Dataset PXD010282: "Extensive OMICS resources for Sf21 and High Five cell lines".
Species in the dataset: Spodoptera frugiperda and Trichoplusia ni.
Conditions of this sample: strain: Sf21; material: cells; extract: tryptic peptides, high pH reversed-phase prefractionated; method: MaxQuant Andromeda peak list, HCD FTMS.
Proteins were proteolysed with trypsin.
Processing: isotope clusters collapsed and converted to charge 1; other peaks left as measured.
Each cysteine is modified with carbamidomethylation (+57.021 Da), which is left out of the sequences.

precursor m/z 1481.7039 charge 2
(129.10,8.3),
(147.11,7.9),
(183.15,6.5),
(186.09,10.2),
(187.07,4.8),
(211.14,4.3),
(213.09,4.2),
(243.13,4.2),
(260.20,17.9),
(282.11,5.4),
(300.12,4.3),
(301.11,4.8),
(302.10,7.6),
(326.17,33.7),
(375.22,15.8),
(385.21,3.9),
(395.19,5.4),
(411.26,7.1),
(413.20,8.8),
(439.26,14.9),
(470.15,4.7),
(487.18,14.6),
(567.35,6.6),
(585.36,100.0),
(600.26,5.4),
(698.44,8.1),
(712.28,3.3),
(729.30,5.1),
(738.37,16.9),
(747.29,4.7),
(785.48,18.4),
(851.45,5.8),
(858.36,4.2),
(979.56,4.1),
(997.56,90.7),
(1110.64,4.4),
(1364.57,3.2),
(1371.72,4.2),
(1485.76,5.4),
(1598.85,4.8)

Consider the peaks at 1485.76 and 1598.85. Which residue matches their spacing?
The distance between the peaks is 113.09, which fits the residue mass of leucine or isoleucine (L/I), 113.08.

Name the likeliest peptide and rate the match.
NADGEIEEQTNYLNCTIPDSLPIDLK, probability 99%

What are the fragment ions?
585.36 = y5, 997.56 = y9, 326.17 = internal IPD, 785.48 = y7, 260.20 = y2, 375.22 = y3, 439.26 = internal LPID, 487.18 = b5, 186.09 = b2, 413.20 = internal IPDS, 129.10 = y1-H2O, 698.44 = y6, 147.11 = y1, 302.10 = internal DGE, 411.26 = internal SLPI, 567.35 = y5-H2O, 183.15 = internal IP-CO, 1485.76 = y13, 600.26 = b6, 1598.85 = y14, 301.11 = b3, 187.07 = internal AD, 470.15 = b5-NH3, 1110.64 = y10, 300.12 = internal PDS, 211.14 = internal IP, 243.13 = internal EI, 1371.72 = y12, 213.09 = internal PD, 979.56 = y9-H2O, 712.28 = b7-NH3, 1364.57 = b12